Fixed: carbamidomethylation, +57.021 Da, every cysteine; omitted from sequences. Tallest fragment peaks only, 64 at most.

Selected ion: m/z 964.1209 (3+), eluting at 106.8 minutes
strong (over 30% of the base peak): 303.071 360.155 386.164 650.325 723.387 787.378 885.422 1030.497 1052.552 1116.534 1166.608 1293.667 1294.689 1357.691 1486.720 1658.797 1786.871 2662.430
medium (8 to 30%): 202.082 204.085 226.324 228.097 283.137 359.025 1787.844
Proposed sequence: ASSNAEDGVSSVQTAEGALTEVHSM(ox)LQR
Confidence in the match: strong
Modified residues: oxidation on M25
Calculated mass: 2889.3410 Da
Observed mass: 2889.341 Da
Labelled peaks: internal SN at 202.08, b3-H2O at 228.10, b4 at 360.16, y5 at 650.33, y6-CH4SO at 723.39, y6 at 787.38, y16-NH3++ at 885.42, y19++ at 1030.50, y9 at 1116.53, y12 at 1357.69, y13 at 1486.72, y15 at 1658.80, y16 at 1786.87

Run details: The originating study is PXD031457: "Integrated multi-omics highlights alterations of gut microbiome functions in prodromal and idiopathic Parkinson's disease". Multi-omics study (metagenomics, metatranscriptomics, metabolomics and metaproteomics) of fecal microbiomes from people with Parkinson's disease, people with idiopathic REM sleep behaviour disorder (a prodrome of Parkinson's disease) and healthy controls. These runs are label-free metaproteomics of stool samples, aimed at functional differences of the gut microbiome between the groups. Sample details: organism: human gut metagenome; material: feces; clinical group: idiopathic REM sleep behaviour disorder. Digestion of the proteins employed trypsin. Mass spectrometer: Q Exactive HF.